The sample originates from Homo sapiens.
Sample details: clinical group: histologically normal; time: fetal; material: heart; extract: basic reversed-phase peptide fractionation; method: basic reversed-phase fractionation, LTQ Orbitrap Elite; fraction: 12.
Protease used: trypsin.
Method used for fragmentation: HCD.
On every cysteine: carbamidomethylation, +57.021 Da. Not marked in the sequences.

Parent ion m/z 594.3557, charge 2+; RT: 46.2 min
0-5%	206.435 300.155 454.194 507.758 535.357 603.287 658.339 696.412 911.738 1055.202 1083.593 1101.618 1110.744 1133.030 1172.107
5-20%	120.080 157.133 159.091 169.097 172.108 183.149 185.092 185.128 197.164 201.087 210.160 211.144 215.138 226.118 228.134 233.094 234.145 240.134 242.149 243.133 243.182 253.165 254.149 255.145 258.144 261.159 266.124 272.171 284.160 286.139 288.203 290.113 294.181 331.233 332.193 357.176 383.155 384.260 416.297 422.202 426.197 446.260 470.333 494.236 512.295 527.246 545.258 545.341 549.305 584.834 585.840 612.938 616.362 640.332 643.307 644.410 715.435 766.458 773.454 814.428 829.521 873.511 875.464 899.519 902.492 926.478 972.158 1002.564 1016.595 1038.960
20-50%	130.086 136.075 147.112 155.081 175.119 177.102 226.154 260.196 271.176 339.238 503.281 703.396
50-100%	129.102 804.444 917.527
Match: (carb)-KVLTSLGDAIK [99%]
Precursor mass error: +4.0 ppm; Share of listed intensity explained: 48%; Bond coverage: 10 of 10; Protein: Hemoglobin subunit gamma-2 (HBG2, P69892); Position in protein: 67-77; Species: Homo sapiens
Peaks accounted for:
129.102,y1-H2O
130.086,y1-NH3
147.112,y1
172.108,b1
240.134,internal-SLG-H2O
243.182,a2
253.165,b2-H2O
254.149,b2-NH3
258.144,internal-SLG
260.196,y2
271.176,b2
286.139,internal-LGD
300.155,internal-DAI
331.233,y3
357.176,internal-LGDA
384.260,b3
446.260,y4
503.281,y5
512.295,b10-H2O^2
585.840,precursor-NH3^2
616.362,y6
703.396,y7
804.444,y8
899.519,y9-H2O
917.527,y9
1016.595,y10